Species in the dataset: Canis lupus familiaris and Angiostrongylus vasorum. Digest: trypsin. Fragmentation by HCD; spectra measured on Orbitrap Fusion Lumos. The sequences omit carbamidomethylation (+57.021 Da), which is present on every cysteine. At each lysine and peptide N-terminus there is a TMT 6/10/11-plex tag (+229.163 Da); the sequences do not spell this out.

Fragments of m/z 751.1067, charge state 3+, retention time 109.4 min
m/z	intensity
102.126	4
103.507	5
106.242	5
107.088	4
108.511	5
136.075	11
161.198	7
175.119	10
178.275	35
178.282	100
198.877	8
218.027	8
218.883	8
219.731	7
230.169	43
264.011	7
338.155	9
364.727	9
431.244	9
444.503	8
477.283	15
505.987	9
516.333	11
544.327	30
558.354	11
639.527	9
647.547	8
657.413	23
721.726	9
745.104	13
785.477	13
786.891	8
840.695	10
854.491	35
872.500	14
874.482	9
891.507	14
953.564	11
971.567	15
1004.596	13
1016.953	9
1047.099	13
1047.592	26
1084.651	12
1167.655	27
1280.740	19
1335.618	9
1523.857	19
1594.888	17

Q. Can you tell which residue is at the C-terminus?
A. R = arginine.

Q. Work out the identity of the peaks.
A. y1 +R 175.12; y5 891.51; y6 +I 1004.60; y7 +Y 1167.66; y8 +L 1280.74; y11 +GSV 1523.86; y12 +A 1594.89; y13^2 +I 854.49; b2 +SN 431.24; b3 +L 544.33; b4 +I 657.41; b6 +AG 785.48; b7 +S 872.50; b8 +V 971.57; b9 +L 1084.65; y5-NH3 874.48; b8-H2O 953.56; a3 516.33; precursor-H2O^3 745.10; Y immonium 136.08; whole tag 230.17

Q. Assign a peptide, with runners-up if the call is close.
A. SNLIAGSVLYIEEKTR (99%)

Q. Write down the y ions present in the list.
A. y1, y5, y6, y7, y8, y11, y12 and y13.

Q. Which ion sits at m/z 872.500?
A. It is b7 at m/z 872.500: the first 7 residues (SNLIAGS), charge 1+.

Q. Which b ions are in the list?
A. b2, b3, b4, b6, b7, b8 and b9.